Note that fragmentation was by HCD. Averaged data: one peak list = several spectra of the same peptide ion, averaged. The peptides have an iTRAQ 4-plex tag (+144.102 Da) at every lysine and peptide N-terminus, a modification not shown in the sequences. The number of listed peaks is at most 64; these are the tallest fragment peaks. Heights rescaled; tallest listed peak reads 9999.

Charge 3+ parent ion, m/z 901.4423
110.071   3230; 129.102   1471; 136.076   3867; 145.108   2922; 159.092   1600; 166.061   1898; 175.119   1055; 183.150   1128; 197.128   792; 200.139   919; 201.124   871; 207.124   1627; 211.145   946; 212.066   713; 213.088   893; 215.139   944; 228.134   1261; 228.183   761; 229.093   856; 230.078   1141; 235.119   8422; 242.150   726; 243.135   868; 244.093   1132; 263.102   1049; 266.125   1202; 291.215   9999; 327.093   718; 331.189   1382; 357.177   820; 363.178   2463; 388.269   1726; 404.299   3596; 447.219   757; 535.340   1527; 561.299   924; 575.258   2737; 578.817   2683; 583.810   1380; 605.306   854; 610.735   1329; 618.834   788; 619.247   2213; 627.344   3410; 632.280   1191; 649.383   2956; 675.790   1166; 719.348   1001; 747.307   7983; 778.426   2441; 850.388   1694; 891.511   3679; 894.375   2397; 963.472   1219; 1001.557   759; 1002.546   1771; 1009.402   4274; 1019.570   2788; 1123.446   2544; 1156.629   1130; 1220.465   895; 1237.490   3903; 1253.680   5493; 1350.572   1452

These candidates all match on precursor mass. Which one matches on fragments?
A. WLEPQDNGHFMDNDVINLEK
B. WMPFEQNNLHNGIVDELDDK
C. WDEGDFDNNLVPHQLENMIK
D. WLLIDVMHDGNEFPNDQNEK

Candidate C.

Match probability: 99%
Annotation:
imm(H)	110.071
intact tag	145.108
imm(W)	159.092
int(VP)	197.128
int(NL-CO)	200.139
int(PH-CO)	207.124
int(LE-CO)	215.139
int(NL)	228.134
int(NN)	229.093
int(DN)	230.078
int(PH)	235.119
int(QL)	242.150
int(LE)	243.135
int(EN)	244.093
int(DF)	263.102
int(HQ)	266.125
y1+	291.215
b1+	331.189
int(LEN)	357.177
int(PHQ)	363.178
y2+	404.299
y3+	535.340
b3+	575.258
y8++	578.817
int(PHQLE)	605.306
y9-NH3++	618.834
y9++	627.344
b4+	632.280
y4+	649.383
int(PHQLEN)	719.348
b5+	747.307
y5+	778.426
y6+	891.511
b6+	894.375
y7-H2O+	1001.557
y7-NH3+	1002.546
b7+	1009.402
y7+	1019.570
b8+	1123.446
y8+	1156.629
b9-NH3+	1220.465
b9+	1237.490
y9+	1253.680
b10+	1350.572